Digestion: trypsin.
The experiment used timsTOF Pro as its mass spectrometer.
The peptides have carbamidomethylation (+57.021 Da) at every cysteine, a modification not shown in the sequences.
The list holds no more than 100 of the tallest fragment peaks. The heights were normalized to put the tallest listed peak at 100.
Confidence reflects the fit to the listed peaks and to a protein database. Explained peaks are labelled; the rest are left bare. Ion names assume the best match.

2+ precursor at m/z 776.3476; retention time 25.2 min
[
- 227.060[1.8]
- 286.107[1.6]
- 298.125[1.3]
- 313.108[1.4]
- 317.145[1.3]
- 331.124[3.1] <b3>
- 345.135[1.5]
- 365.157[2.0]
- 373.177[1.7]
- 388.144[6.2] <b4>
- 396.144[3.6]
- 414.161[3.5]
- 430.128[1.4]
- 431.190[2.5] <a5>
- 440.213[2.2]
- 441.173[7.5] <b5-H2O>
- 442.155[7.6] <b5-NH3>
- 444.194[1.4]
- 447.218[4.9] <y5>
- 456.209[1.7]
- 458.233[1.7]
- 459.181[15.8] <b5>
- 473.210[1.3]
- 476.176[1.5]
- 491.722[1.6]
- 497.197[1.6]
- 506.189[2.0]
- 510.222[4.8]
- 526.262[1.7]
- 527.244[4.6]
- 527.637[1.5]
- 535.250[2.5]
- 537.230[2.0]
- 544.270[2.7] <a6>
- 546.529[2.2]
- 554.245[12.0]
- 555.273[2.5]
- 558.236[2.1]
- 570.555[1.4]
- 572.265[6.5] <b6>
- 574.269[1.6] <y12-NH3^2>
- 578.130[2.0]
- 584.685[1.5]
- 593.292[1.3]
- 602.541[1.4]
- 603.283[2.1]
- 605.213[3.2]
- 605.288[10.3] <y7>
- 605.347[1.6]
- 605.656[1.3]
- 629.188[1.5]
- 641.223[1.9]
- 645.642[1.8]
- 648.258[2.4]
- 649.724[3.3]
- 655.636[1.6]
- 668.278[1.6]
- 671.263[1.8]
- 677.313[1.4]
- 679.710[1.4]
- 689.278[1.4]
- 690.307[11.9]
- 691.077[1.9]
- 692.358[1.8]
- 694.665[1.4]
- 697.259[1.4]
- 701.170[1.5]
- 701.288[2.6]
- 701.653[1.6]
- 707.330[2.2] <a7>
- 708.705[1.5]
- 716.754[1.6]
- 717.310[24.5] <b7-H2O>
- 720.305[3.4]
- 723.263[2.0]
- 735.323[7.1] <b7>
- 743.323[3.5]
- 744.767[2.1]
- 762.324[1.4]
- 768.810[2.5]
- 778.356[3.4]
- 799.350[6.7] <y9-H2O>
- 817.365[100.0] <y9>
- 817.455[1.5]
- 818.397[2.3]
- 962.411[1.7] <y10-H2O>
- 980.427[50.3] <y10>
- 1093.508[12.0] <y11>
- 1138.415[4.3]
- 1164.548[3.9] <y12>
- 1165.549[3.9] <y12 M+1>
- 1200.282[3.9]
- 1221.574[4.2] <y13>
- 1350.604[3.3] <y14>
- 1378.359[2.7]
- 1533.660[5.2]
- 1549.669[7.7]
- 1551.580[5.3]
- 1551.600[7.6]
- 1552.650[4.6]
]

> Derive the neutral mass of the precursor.
1550.681 Da; that is (m/z − 1.00728) times 2.

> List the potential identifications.
NSEGALYPDGTAGGDK
Est. probability: 99%
Competing matches: nothing close

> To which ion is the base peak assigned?
The peak at m/z 817.365 is the ion y9, which here means the last 9 residues (PDGTAGGDK), charge 1+.

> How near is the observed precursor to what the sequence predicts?
m/z calculated: 776.3497. Resulting error: -2.7 ppm.

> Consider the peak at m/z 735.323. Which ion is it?
The peak at m/z 735.323 belongs to b7, i.e. the first 7 residues (NSEGALY), charge 1+.

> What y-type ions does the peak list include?
y5, y7, y9, y10, y11, y12, y13 and y14.